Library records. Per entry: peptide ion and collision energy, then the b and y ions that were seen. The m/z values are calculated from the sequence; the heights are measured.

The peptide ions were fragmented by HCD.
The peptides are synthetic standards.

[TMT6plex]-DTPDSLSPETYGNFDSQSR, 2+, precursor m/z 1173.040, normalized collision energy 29
175.119 9 y_1
262.151 6 y_2
345.197 57 b_1
390.210 4 y_3
446.245 52 b_2
477.242 92 y_4
592.269 7 y_5
658.325 100 b_4
739.337 5 y_6
745.357 19 b_5
853.380 4 y_7
858.441 33 b_6
910.401 17 y_8
945.473 52 b_7
950.421 2 y_17^2
1073.465 11 y_9
1171.568 13 b_9
1174.512 20 y_10
1272.616 7 b_10
1303.555 3 y_11
1400.608 52 y_12
1435.679 7 b_11
1487.640 30 y_13
1492.700 3 b_12
1600.724 7 y_14
1606.743 2 b_13
1687.756 43 y_15
1753.812 2 b_14
1802.783 2 y_16
1868.839 15 b_15
1899.836 18 y_17

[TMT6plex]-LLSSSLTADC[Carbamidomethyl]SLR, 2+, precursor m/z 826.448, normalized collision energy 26
175.119 20 y_1
288.203 4 y_2
343.254 57 b_1
375.235 3 y_3
456.338 42 b_2
535.266 100 y_4
543.370 17 b_3
630.402 11 b_4
650.293 5 y_5
717.434 11 b_5
721.330 6 y_6
822.377 12 y_7
830.518 17 b_6
931.566 11 b_7
935.461 7 y_8
1002.603 6 b_8
1022.494 9 y_9
1109.526 14 y_10
1117.630 65 b_9
1196.558 38 y_11
1277.661 5 b_10
1309.642 36 y_12
1364.693 5 b_11
1477.777 7 b_12

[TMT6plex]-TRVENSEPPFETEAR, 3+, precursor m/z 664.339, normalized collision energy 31
175.119 11 y_1
244.163 2 b_2^2
246.156 37 y_2
293.697 1 b_3^2
358.219 9 b_4^2
375.199 1 y_3
415.240 6 b_5^2
425.209 8 y_7^2
458.756 9 b_6^2
473.735 64 y_8^2
476.246 11 y_4
523.277 100 b_7^2
571.804 34 b_8^2
605.289 5 y_5
620.330 5 b_9^2
693.864 10 b_10^2
715.430 1 b_4
752.357 7 y_6
758.386 20 b_11^2
808.910 8 b_12^2
829.473 2 b_5
849.410 32 y_7
873.431 35 b_13^2
908.949 7 b_14^2
916.505 3 b_6
946.463 69 y_8
1045.548 35 b_7
1075.505 4 y_9
1162.537 3 y_10
1276.580 4 y_11

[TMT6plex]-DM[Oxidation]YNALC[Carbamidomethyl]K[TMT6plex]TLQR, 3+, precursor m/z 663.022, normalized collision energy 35
175.119 100 y_1
303.178 14 y_2
345.197 66 b_1
416.262 11 y_3
437.787 10 y_5^2
492.233 11 b_2
517.309 16 y_4
517.803 11 y_6^2
574.345 10 y_7^2
609.863 10 y_8^2
655.296 5 b_3
666.885 12 y_9^2
735.878 3 b_8^2
748.416 27 y_10^2
769.339 8 b_4
786.402 6 b_9^2
821.934 4 y_11^2
840.376 10 b_5
842.944 3 b_10^2
906.973 7 b_11^2
1034.598 10 y_6
1147.682 5 y_7
1218.719 2 y_8
1332.762 4 y_9

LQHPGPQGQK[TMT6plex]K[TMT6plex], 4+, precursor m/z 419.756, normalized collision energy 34
242.150 4 b_2
367.270 20 y_2^2
376.276 16 y_1
379.209 23 b_3
381.913 17 y_6^3
400.920 3 y_7^3
431.300 15 y_3^2
433.271 29 y_8^3
459.810 100 y_4^2
478.958 3 y_9^3
523.840 22 y_5^2
533.283 15 b_5
572.366 13 y_6^2
600.877 21 y_7^2
649.403 55 y_8^2

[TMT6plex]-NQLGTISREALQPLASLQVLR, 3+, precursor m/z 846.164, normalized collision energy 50
175.119 99 y_1
288.203 18 y_2
344.213 68 b_1
387.271 9 y_3
472.272 100 b_2
515.330 6 y_4
550.325 6 b_8^2
585.356 39 b_3
614.846 13 b_9^2
628.414 8 y_5
642.377 48 b_4
650.365 27 b_10^2
706.907 29 b_11^2
715.446 45 y_6
743.425 65 b_5
770.936 44 b_12^2
786.483 14 y_7
797.475 2 y_14^2
819.462 10 b_13^2
856.509 19 b_6
876.004 6 b_14^2
899.567 12 y_8
911.523 3 b_15^2
943.541 12 b_7
996.620 36 y_9
1124.679 7 y_10
1228.685 7 b_9
1237.763 5 y_11
1308.800 7 y_12
1412.806 3 b_11
1437.842 3 y_13
1540.865 2 b_12

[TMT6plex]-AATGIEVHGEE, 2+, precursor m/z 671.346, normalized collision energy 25
148.060 2 y_1
301.207 2 b_1
334.124 3 y_3
372.244 3 b_2
471.183 46 y_4
504.787 93 b_8^2
530.314 2 b_4
533.298 45 b_9^2
570.252 16 y_5
597.819 100 b_10^2
643.398 6 b_5
699.294 5 y_6
772.440 31 b_6
871.509 51 b_7
1008.568 3 b_8

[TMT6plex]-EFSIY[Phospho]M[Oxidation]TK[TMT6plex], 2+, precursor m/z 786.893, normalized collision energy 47
359.213 100 b_1
376.276 81 y_1
477.323 22 y_2
506.281 40 b_2
593.313 63 b_3
706.397 24 b_4
949.427 4 b_5

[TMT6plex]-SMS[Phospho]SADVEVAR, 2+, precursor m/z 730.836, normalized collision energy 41
175.119 94 y_1
246.156 14 y_2
317.202 59 b_1
345.224 45 y_3
448.243 15 b_2
474.267 10 y_4
573.336 100 y_5
688.362 9 y_6
759.400 7 y_7
888.337 11 b_6

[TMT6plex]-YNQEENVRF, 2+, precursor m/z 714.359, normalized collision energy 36
166.086 7 y_1
322.187 17 y_2
393.234 57 b_1
421.256 17 y_3
507.276 56 b_2
535.299 50 y_4
631.820 39 b_8^2
635.335 74 b_3
664.341 43 y_5
764.378 100 b_4
793.384 15 y_6
893.420 85 b_5
921.442 19 y_7
1007.463 100 b_6
1035.485 56 y_8
1106.532 35 b_7

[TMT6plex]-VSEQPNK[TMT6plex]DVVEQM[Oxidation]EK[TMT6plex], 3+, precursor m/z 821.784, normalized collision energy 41
329.239 47 b_1
376.276 40 y_1
416.271 23 b_2
505.318 23 y_2
545.313 50 b_3
621.366 9 b_7^2
652.354 2 y_3
673.372 53 b_4
678.880 100 b_8^2
728.414 24 b_9^2
770.425 3 b_5
777.948 16 b_10^2
780.412 1 y_4
842.470 17 b_11^2
884.468 8 b_6
906.499 7 b_12^2
909.455 2 y_5
1008.523 2 y_6
1222.619 1 y_8
1356.752 6 b_8
1455.821 2 b_9
1683.932 1 b_11